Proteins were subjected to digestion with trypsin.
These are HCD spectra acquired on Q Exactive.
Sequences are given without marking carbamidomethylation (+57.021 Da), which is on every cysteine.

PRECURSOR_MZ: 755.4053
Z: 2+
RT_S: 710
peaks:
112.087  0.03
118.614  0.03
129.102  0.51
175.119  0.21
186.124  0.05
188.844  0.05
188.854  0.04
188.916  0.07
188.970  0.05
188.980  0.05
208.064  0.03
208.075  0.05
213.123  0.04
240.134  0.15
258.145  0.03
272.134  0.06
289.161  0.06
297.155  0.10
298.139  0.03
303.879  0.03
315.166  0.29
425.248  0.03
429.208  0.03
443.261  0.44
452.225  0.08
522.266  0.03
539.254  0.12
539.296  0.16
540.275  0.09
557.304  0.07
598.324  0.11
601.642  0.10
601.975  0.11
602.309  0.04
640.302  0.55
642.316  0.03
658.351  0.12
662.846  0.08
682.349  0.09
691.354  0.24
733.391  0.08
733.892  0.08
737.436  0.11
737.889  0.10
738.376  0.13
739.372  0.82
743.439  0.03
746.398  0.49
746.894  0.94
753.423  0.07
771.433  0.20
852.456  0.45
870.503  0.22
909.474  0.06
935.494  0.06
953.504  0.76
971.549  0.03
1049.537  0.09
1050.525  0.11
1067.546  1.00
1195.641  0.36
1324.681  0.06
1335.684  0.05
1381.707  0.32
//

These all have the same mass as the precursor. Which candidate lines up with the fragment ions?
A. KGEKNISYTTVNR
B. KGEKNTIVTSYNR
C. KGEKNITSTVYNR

Candidate B: KGEKNTIVTSYNR.

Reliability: high
Identified fragments: imm. R-NH3 = 112.087, y(1) = 175.119, b(2) = 186.124, int EK-H2O = 240.134, int EK = 258.145, y(2)-NH3 = 272.134, y(2) = 289.161, b(3)-H2O = 297.155, b(3)-NH3 = 298.139, b(3) = 315.166, b(4)-H2O = 425.248, int GEKN = 429.208, b(4) = 443.261, y(3) = 452.225, y(4) = 539.254, b(5)-H2O = 539.296, b(5)-NH3 = 540.275, b(5) = 557.304, y(10)++ = 598.324, y(5) = 640.302, b(6) = 658.351, y(11)++ = 662.846, y(12)-H2O++ = 682.349, y(12)++ = 691.354, y(6) = 739.372, a(7) = 743.439, parent-H2O++ = 746.398, parent-NH3++ = 746.894, b(7)-H2O = 753.423, b(7) = 771.433, y(7) = 852.456, b(8) = 870.503, y(8)-H2O = 935.494, y(8) = 953.504, b(9) = 971.549, y(9)-H2O = 1049.537, y(9)-NH3 = 1050.525, y(9) = 1067.546, y(10) = 1195.641, y(11) = 1324.681, b(12) = 1335.684, y(12) = 1381.707